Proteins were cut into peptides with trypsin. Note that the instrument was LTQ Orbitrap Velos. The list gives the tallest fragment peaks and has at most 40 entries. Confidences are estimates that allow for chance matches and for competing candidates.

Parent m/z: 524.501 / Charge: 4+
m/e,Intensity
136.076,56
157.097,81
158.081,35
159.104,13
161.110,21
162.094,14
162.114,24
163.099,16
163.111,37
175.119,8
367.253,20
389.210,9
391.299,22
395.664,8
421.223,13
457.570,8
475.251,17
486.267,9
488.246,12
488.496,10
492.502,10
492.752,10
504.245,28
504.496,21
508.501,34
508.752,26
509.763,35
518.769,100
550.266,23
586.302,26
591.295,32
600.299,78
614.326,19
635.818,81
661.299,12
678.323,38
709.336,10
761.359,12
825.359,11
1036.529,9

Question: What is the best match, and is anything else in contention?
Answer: (itraq8)-NRSDTASYAM(ox)QEM(ox)VR
Confidence: 0.99
Also possible: none

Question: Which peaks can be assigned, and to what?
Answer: [(175.119, "y1"), (421.223, "y3"), (550.266, "y4"), (678.323, "y5"), (825.359, "y6"), (389.210, "b4++"), (475.251, "b6++"), (1036.529, "b7"), (518.769, "b7++"), (600.299, "b8++"), (635.818, "b9++"), (709.336, "b10++"), (486.267, "y4-CH4SO"), (614.326, "y5-CH4SO"), (661.299, "y5-NH3"), (761.359, "y6-CH4SO"), (509.763, "b7-H2O++"), (591.295, "b8-H2O++"), (508.501, "parent-CH4SO++++"), (136.076, "immonium Y"), (508.752, "parent-CH4SO++++ isotope")]

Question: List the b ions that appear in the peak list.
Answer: b4, b6, b7, b8, b9 and b10.

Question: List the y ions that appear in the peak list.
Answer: y1, y3, y4, y5 and y6.